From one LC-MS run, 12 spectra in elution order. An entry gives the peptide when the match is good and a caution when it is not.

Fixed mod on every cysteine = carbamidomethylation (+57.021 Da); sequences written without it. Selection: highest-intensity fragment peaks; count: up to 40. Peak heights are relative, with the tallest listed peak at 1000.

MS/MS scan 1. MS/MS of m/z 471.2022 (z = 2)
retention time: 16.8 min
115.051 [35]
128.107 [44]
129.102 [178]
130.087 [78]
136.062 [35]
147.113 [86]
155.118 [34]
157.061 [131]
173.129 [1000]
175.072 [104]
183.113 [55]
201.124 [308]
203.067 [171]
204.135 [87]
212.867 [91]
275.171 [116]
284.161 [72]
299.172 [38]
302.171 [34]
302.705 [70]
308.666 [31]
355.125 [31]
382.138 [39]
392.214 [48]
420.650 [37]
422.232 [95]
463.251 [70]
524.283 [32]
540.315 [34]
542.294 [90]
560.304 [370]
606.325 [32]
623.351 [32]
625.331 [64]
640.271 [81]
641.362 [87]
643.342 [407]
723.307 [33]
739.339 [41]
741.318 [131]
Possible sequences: {"SDTS[Phospho]PVAGK": 0.90, "SDT[Phospho]SPVAGK": 0.10}
These differ only in where the modification sits.
Mass error: -0.5 ppm
Protein's organism: Homo sapiens
Neutral mass: 940.390 Da
Identified fragments, assuming the first: y1-H2O (129.102), y1-NH3 (130.087), y1 (147.113), a2 (175.072), b2 (203.067), y2 (204.135), y3 (275.171), y6-H3PO4 (540.315), y7-H3PO4 (641.362), y7 (739.339)

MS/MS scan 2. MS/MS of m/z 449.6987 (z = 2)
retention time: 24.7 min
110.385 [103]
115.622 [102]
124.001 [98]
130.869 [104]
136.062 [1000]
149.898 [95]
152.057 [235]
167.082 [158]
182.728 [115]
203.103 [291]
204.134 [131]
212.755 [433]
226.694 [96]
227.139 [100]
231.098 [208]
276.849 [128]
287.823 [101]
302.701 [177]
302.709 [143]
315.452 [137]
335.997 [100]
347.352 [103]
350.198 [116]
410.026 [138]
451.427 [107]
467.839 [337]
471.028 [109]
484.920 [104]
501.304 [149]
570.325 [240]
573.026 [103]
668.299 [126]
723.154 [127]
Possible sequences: {"TES[Phospho]PSLGK": 0.90}
Mass error: -1.8 ppm
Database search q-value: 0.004
Protein's organism: Homo sapiens
Neutral mass: 897.383 Da
Identified fragments: a2 (203.103), y2 (204.134), b2 (231.098), y5 (501.304), y6-H3PO4 (570.325), y6 (668.299)

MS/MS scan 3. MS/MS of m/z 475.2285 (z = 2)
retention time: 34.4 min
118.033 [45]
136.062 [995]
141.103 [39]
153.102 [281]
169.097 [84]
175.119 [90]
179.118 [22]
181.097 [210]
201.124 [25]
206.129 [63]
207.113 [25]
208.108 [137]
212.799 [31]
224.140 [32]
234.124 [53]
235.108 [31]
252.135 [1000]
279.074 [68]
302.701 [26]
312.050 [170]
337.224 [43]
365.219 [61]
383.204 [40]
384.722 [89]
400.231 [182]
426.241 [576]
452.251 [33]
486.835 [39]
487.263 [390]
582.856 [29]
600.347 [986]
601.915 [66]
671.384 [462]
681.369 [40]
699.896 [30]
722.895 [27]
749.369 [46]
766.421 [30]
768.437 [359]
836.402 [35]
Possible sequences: {"T[Phospho]PALSPQR": 0.90}
Mass error: -0.6 ppm
Neutral mass: 948.442 Da
Identified fragments: PA-CO internal (141.103), PA internal (169.097), y1 (175.119), b2-H3PO4 (181.097), LS internal (201.124), b3-H3PO4 (252.135), b2 (279.074), b4-H3PO4 (365.219), y3-NH3 (383.204), y7²⁺ (384.722), y3 (400.231), prec-H3PO4²⁺ (426.241), b5-H3PO4 (452.251), y4 (487.263), y5 (600.347), y6 (671.384), y7 (768.437)

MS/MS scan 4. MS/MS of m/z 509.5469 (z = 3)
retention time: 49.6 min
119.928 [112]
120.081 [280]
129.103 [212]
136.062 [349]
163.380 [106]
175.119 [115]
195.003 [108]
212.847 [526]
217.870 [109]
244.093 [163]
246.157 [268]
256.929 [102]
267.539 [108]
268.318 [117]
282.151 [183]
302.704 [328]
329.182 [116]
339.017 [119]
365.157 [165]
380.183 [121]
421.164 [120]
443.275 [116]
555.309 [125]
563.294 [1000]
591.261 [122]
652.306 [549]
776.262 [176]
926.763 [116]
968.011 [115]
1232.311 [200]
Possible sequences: {"S[Phospho]HSAPSEVGFSDAR": 0.65, "SHS[Phospho]APSEVGFSDAR": 0.25}
These differ only in where the modification sits.
Protein's organism: Homo sapiens
Neutral mass: 1525.619 Da
Identified fragments, assuming the first: immonium F (120.081), y1 (175.119), y2 (246.157), b4-H3PO4 (365.157), y6 (652.306), b7 (776.262)

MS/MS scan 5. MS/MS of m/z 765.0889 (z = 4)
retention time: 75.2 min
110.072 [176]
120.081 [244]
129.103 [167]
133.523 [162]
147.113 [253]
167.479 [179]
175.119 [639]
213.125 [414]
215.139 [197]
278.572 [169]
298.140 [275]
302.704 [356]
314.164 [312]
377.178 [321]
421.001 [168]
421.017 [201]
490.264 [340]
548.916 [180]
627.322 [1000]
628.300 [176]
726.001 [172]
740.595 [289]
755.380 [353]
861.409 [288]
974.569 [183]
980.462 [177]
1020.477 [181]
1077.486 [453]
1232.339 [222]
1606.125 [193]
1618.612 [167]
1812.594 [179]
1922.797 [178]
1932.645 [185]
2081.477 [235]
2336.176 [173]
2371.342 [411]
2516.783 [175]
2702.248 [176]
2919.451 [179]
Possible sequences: {"LESYRPDTDLS[Phospho]REDTGCNLQHISDR": 0.60, "LESYRPDTDLSREDT[Phospho]GCNLQHISDR": 0.25}
These differ only in where the modification sits.
Protein's organism: Homo sapiens
Neutral mass: 3056.326 Da
Identified fragments, assuming the first: immonium H (110.072), y1 (175.119), a2 (215.139), y5²⁺ (314.164), y3 (377.178), y4 (490.264), y5 (627.322), prec-H3PO4⁴⁺ (740.595), y6 (755.380), b7 (861.409), b9 (1077.486)

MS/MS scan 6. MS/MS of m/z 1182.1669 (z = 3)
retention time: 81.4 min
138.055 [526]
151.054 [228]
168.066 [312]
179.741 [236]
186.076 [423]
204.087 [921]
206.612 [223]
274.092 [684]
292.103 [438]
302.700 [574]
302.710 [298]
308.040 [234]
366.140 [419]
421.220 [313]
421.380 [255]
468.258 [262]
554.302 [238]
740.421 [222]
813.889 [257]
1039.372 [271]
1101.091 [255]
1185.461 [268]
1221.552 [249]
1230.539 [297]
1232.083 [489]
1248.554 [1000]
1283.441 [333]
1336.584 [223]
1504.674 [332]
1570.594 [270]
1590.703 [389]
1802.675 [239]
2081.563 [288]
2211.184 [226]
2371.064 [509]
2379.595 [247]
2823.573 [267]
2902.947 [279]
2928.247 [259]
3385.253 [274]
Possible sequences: {"GEGSSSLHASSFTPGTSPTSVSSLDEDSDSS[Phospho]PSHK": 0.35, "GEGSSSLHASSFTPGTSPTSVSSLDEDSDS[Phospho]SPSHK": 0.10, "GEGSSSLHASSFTPGTSPTSVSSLDEDS[Phospho]DSSPSHK": 0.10}
These differ only in where the modification sits.
Neutral mass: 3543.479 Da
Identified fragments, assuming the first: y4 (468.258), y9 (1039.372), y11-H3PO4 (1185.461), b13-H2O (1230.539), b13 (1248.554), y11 (1283.441), y14 (1570.594), b17 (1590.703)

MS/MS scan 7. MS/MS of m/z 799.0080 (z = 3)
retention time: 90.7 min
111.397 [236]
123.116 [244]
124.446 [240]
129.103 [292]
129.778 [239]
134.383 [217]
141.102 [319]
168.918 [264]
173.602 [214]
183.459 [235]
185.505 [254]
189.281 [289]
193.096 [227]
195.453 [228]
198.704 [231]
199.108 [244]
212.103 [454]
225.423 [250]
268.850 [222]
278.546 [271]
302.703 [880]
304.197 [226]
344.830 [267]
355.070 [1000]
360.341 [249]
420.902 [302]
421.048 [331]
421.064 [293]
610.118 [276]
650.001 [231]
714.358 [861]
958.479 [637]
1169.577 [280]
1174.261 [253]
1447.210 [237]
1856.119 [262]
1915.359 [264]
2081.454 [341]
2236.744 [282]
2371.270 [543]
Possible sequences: {"TPTDEST[Phospho]PTSEPNPFPFHEGK": 0.25, "TPTDES[Phospho]TPTSEPNPFPFHEGK": 0.15, "TPTDESTPTS[Phospho]EPNPFPFHEGK": 0.10}
These differ only in where the modification sits.
Neutral mass: 2394.002 Da
Identified fragments, assuming the first: y1-H2O (129.103), b2 (199.108), y6 (714.358), y8 (958.479), y10 (1169.577)

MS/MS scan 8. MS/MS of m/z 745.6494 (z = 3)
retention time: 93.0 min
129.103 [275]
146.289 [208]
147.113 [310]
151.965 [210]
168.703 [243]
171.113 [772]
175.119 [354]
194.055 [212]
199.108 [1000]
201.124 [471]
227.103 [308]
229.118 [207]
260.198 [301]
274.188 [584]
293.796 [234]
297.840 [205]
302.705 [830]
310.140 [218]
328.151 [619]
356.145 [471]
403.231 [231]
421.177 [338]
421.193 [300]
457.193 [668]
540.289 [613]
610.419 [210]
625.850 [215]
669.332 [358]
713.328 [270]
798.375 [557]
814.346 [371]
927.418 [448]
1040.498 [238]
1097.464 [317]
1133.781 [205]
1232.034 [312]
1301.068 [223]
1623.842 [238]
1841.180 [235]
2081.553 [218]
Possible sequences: {"TPEELEDVS[Phospho]DLEEEHEVR": 0.98}
Mass error: -0.0 ppm
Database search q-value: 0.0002
Protein's organism: Homo sapiens
Neutral mass: 2233.926 Da
Identified fragments: a2 (171.113), y1 (175.119), b2 (199.108), DL-CO internal (201.124), PE internal (227.103), DL internal (229.118), y2 (274.188), b3-H2O (310.140), b3 (328.151), PEE internal (356.145), y3 (403.231), b4 (457.193), y4 (540.289), y5 (669.332), y6 (798.375), b7 (814.346), y7 (927.418), y8 (1040.498), b10-H3PO4 (1097.464)

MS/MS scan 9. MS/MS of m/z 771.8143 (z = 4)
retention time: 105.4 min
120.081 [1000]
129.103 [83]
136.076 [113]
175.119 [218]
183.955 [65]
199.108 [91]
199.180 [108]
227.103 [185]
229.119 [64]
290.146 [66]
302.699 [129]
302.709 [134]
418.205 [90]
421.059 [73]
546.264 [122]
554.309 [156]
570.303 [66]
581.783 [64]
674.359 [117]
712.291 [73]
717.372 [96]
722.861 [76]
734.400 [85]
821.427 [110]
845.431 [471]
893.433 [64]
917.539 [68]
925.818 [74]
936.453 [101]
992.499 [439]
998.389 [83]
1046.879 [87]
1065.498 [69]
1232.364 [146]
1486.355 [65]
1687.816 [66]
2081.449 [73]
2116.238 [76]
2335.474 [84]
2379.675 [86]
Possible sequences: {"FGIHVYQFPECDS[Phospho]DEDEDFKQQDR": 0.99}
Mass error: +0.0 ppm
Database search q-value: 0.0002
Protein's organism: Homo sapiens
Neutral mass: 3083.228 Da
Identified fragments: immonium F (120.081), immonium Y (136.076), y1 (175.119), PE-CO internal (199.108), PE internal (227.103), y2 (290.146), y3 (418.205), y4 (546.264), b5 (554.309), y5 (674.359), b6 (717.372), y6 (821.427), b7 (845.431), y7 (936.453), b8 (992.499), y16²⁺ (1046.879), y8 (1065.498)

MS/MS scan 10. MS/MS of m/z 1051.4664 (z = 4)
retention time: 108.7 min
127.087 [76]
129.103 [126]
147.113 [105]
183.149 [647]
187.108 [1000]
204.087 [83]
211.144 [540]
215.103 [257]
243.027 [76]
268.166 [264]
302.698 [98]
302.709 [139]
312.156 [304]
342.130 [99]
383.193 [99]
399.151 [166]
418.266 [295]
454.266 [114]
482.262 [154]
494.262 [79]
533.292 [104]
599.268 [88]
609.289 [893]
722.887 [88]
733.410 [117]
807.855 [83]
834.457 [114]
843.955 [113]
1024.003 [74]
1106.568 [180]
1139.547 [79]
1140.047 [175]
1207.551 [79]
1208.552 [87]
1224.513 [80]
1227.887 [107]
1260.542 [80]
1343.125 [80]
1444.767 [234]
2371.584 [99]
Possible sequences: {"DVPLGPEDPKEEDGSFDYS[Phospho]DEDNKPLQGSQTSLDGTIK": 0.75, "DVPLGPEDPKEEDGS[Phospho]FDYSDEDNKPLQGSQTSLDGTIK": 0.10}
These differ only in where the modification sits.
Protein's organism: Homo sapiens
Neutral mass: 4201.836 Da
Identified fragments, assuming the first: y1-H2O (129.103), y1 (147.113), PL-CO internal (183.149), a2 (187.108), PL internal (211.144), b2 (215.103), PLG internal (268.166), b3 (312.156), PED internal (342.130), GPED internal (399.151), y4 (418.266), a5 (454.266), b5 (482.262), PLGPE internal (494.262), y5 (533.292), PKEED internal (599.268), PLGPED internal (609.289), y14²⁺ (722.887), y7 (733.410), y8 (834.457), y16²⁺ (843.955), y11 (1106.568), y21-H3PO4²⁺ (1139.547), y21-H3PO4²⁺ M+1 (1140.047), y14 (1444.767)

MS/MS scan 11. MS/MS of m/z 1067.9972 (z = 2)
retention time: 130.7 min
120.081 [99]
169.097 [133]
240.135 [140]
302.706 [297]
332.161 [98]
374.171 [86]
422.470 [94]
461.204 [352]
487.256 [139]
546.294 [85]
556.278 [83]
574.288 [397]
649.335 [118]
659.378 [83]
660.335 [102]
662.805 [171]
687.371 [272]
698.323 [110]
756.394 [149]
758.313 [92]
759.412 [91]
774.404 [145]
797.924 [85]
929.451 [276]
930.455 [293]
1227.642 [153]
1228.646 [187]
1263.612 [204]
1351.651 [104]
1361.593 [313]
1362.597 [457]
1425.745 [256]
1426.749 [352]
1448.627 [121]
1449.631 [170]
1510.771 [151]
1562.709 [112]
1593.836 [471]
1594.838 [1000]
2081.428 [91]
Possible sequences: {"SPFEIISPPAS[Phospho]PPEM[Oxidation]VGQR": 0.90}
Mass error: -0.4 ppm
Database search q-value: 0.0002
Protein's organism: Homo sapiens
Neutral mass: 2133.980 Da
Identified fragments: immonium F (120.081), b3 (332.161), PFE internal (374.171), b4 (461.204), PFEI internal (487.256), a5 (546.294), b5-H2O (556.278), b5 (574.288), a6 (659.378), b6 (687.371), b7-H2O (756.394), b7 (774.404), y8 (929.451), y8 M+1 (930.455), y12-H3PO4 (1263.612), y12 (1361.593), y12 M+1 (1362.597), y13 (1448.627), y13 M+1 (1449.631)

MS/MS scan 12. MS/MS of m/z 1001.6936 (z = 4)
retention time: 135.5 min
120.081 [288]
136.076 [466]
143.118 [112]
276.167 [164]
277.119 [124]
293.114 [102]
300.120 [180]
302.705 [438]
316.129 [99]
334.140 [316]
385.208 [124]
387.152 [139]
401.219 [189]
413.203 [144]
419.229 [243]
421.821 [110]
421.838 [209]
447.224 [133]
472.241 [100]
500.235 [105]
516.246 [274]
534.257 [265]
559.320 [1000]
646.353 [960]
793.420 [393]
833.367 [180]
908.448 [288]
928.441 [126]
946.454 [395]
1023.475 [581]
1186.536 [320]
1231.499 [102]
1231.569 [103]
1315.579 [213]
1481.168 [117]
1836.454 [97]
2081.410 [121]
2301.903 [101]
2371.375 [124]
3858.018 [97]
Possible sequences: {"EFGISPSDIPFS[Phospho]QGSGSRPDLSPSYEYDDFSPSVTR": 0.45, "EFGISPSDIPFSQGSGSRPDLS[Phospho]PSYEYDDFSPSVTR": 0.25, "EFGISPSDIPFSQGS[Phospho]GSRPDLSPSYEYDDFSPSVTR": 0.05, "EFGISPSDIPFSQGSGS[Phospho]RPDLSPSYEYDDFSPSVTR": 0.05}
These differ only in where the modification sits.
Protein's organism: Homo sapiens
Neutral mass: 4002.745 Da
Identified fragments, assuming the first: immonium F (120.081), immonium Y (136.076), y2 (276.167), b2 (277.119), YE internal (293.114), PSD internal (300.120), b3-H2O (316.129), b3 (334.140), ISPS internal (385.208), SPSD internal (387.152), PSDI internal (413.203), a4 (419.229), b4 (447.224), b5-H2O (516.246), b5 (534.257), y5 (559.320), y6 (646.353), y7 (793.420), b8 (833.367), y8 (908.448), b9-H2O (928.441), b9 (946.454), y9 (1023.475), y10 (1186.536), y22²⁺ (1231.569), y11 (1315.579)

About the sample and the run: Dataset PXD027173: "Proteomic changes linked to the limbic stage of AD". Material from Homo sapiens was analysed. Experimental condition: material: brain tissue, CA1 field of hippocampus; clinical group: Alzheimer's disease (Braak stage III-IV); extract: Fe(III)-IMAC phosphopeptide enrichment. enzyme=trypsin. MS/MS on Q Exactive HF, fragmentation by HCD.